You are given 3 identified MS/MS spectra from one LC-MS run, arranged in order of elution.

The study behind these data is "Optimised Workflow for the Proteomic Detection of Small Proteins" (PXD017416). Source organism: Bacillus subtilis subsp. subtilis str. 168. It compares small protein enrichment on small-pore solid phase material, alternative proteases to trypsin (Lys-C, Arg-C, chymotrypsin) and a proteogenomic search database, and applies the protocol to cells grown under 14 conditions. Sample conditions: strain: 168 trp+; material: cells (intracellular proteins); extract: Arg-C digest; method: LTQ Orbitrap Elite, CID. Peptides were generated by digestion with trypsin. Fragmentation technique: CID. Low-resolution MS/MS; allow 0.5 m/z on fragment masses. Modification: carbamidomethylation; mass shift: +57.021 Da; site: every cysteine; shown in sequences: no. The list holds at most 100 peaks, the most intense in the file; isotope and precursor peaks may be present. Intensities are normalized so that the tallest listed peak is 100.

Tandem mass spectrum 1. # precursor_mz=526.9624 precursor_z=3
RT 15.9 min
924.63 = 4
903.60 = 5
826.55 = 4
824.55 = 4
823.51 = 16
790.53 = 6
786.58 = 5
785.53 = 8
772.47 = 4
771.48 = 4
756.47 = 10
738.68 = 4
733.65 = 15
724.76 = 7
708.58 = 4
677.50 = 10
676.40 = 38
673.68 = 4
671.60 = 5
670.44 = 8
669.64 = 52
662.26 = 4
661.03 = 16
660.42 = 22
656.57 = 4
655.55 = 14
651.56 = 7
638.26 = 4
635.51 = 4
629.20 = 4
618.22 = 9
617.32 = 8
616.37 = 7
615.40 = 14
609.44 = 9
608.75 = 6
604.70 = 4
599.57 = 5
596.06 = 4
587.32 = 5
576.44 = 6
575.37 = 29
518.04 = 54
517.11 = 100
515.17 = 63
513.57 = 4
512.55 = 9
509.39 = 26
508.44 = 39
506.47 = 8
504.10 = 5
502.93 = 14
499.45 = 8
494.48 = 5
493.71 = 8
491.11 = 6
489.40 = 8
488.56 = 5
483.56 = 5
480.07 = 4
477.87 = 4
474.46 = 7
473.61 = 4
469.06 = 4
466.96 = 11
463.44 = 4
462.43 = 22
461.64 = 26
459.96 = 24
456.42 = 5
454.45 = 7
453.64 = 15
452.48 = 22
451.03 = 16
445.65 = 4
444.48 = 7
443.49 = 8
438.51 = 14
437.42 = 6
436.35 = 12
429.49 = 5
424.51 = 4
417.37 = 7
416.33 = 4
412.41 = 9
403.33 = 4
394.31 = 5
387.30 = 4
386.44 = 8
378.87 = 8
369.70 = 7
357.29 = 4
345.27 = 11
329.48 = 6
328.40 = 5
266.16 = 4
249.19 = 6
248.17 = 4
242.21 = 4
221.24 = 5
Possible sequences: {"LKEKGVTFTTEPTK": "99%"}
Modifications: none; Bond coverage: 10 of 13
Peaks accounted for:
242.21 → b2+
248.17 → y2+
345.27 → y3+
378.87 → b7++
412.41 → y7++
443.49 → b8-H2O++
452.48 → b8++
499.45 → b4+
502.93 → b9++
512.55 → y9++
575.37 → y5+
576.44 → y5+ 13C
618.22 → b11++
655.55 → b6+
656.57 → b6+ 13C
660.42 → y12-H2O++
669.64 → y12++
676.40 → y6+
677.50 → y6+ 13C
733.65 → y13++
756.47 → b7+
823.51 → y7+
824.55 → y7+ 13C
903.60 → b8+

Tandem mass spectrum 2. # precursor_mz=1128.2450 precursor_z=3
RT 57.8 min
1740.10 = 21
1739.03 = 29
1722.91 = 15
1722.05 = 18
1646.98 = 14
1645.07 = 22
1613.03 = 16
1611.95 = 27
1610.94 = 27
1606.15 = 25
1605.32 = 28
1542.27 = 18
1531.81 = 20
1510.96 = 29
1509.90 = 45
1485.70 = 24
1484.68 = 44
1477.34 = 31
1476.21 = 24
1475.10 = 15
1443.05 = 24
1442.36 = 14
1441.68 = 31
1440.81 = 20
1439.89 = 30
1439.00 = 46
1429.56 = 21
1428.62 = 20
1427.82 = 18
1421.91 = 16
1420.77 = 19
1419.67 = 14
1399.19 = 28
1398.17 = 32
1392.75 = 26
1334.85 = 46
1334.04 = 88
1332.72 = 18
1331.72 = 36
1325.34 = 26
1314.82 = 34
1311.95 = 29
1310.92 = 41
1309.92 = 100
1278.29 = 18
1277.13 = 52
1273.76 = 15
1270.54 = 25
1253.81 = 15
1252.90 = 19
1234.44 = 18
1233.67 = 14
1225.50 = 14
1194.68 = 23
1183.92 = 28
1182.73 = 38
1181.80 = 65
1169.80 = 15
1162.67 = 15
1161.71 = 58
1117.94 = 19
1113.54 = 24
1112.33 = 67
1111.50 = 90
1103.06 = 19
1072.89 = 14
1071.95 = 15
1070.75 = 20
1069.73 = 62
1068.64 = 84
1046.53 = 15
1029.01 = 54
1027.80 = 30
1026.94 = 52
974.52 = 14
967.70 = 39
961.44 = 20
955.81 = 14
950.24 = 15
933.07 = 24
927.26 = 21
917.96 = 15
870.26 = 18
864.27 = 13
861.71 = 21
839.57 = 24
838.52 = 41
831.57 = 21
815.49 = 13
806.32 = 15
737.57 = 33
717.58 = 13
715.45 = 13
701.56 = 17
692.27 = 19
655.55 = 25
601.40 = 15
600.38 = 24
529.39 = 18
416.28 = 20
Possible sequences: {"GLEMASKNSQDGISLIQTAEGALTETHAILQR": "95%"}
Modifications: none; Bond coverage: 23 of 31
Peaks accounted for:
416.28 → y3+
529.39 → y4+
600.38 → y5+
655.55 → y12++
717.58 → b7+
737.57 → y6+
831.57 → b8+
838.52 → y7+
839.57 → y7+ 13C
870.26 → y16++
961.44 → y27+++
967.70 → y8+
1026.94 → y19++
1046.53 → b10+
1068.64 → y9+
1069.73 → y9+ 13C
1111.50 → y21++
1161.71 → b11+
1162.67 → b11+ 13C
1181.80 → y10+
1182.73 → y10+ 13C
1252.90 → y11+
1253.81 → y11+ 13C
1277.13 → y24++
1309.92 → y12+
1310.92 → y12+ 13C
1314.82 → b26-H2O++ or b13-NH3+
1331.72 → b13+
1332.72 → b13+ 13C
1334.04 → y25++
1398.17 → y26++
1427.82 → b28++
1439.00 → y13+
1439.89 → y13+ 13C
1441.68 → y27++
1484.68 → b29++
1509.90 → y14+
1510.96 → y14+ 13C
1531.81 → b15+
1542.27 → y29++
1610.94 → y15+
1611.95 → y15+ 13C
1645.07 → b16+
1739.03 → y16+
1740.10 → y16+ 13C

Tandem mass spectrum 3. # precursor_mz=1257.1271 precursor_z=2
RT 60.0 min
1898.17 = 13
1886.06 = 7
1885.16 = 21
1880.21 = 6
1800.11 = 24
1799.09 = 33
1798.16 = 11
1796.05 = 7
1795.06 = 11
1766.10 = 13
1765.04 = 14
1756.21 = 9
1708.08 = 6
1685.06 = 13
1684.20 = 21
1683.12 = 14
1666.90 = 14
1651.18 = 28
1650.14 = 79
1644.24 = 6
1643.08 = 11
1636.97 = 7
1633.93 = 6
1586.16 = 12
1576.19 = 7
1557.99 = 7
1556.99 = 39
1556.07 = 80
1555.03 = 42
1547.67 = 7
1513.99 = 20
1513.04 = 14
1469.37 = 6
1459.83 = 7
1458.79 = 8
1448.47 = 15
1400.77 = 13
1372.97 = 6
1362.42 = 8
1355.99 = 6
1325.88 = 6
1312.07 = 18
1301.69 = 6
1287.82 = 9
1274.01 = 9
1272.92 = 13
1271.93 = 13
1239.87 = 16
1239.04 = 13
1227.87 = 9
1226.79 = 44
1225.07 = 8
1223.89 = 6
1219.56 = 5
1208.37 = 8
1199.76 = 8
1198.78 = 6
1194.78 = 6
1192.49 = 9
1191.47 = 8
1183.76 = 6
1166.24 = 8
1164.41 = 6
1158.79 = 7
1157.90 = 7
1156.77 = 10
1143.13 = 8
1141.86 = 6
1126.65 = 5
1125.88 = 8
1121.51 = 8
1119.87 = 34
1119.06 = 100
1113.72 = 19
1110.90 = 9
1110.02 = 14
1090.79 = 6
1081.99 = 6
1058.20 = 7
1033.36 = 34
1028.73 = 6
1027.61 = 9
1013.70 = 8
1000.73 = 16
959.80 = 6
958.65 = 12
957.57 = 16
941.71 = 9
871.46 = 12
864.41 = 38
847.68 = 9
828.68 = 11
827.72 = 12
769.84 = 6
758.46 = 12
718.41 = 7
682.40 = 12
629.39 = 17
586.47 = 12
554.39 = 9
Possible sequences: {"WFDGKDDPNLVILEIEPEDIR": "99%"}
Modifications: none; Bond coverage: 13 of 20
Peaks accounted for:
629.39 → y5+
758.46 → y6+
864.41 → b7+
871.46 → y7+
1000.73 → y8+
1033.36 → y18++
1090.79 → y19++
1113.72 → y9+
1164.41 → y20++
1226.79 → y10+
1227.87 → y10+ 13C
1287.82 → b11+
1325.88 → y11+
1400.77 → b12+
1513.99 → b13+
1643.08 → b14+
1644.24 → b14+ 13C
1650.14 → y14+
1651.18 → y14+ 13C
1756.21 → b15+
1765.04 → y15+
1766.10 → y15+ 13C
1880.21 → y16+
1885.16 → b16+
1886.06 → b16+ 13C